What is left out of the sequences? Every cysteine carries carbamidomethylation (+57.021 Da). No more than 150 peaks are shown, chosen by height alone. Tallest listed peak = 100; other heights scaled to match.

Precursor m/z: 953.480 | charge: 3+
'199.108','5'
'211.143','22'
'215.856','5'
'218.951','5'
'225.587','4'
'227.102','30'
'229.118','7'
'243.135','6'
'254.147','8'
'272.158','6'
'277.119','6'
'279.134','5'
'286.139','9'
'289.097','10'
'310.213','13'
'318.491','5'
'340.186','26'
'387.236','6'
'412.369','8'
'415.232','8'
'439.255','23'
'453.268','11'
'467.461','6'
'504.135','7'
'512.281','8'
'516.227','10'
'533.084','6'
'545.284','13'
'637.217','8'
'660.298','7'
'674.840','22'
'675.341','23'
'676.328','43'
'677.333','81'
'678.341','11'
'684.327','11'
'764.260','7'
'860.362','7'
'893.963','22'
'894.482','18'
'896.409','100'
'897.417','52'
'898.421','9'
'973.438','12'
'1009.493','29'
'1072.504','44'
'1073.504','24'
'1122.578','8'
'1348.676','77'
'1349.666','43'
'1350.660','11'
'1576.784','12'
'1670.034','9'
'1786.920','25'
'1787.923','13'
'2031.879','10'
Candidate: ASICQQN(+0.98)GIVPIVEPEILPDGDHDLK
Probability correct: 70%
Alternative assignments: ASICQ(+0.98)QNGIVPIVEPEILPDGDHDLK, 10%; ASICQQ(+0.98)NGIVPIVEPEILPDGDHDLK, 10%
The fragments leave the site open.
Precursor neutral mass: 2857.418 Da
What each peak is (best match): 512.28: y4 | 684.33: y6 | 896.41: y8 | 1009.49: y9 | 1122.58: y10 | 1348.68: y12 | 674.84: y12++ | 1576.78: y14 | 1786.92: y16 | 893.96: y16++ | 272.16: b3 | 860.36: b8 | 973.44: b9 | 1072.50: b10 | 254.15: b3-H2O | 199.11: internal-EP-CO | 211.14: internal-PI | 227.10: internal-EP | 229.12: internal-VE | 243.14: internal-EI | 286.14: internal-N(+0.98)GI | 289.10: internal-CQ | 310.21: internal-IVP | 340.19: internal-PEI | 439.26: internal-PIVE | 453.27: internal-PEIL | 637.22: internal-PDGDHD | 675.34: y12++ iso1 | 897.42: y8 iso1 | 898.42: y8 iso2 | 1073.50: b10 iso1 | 1787.92: y16 iso1

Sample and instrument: Sample species: Homo sapiens. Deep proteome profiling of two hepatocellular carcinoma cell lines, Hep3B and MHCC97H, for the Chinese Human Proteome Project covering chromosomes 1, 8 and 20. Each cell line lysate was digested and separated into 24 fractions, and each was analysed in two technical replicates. Experimental condition: run type: fraction series; strain: MHCC97H; material: cells; health: hepatocellular carcinoma; method: Q Exactive, data-dependent LC-MS/MS; fraction: fraction 1. The data were collected using HCD fragmentation.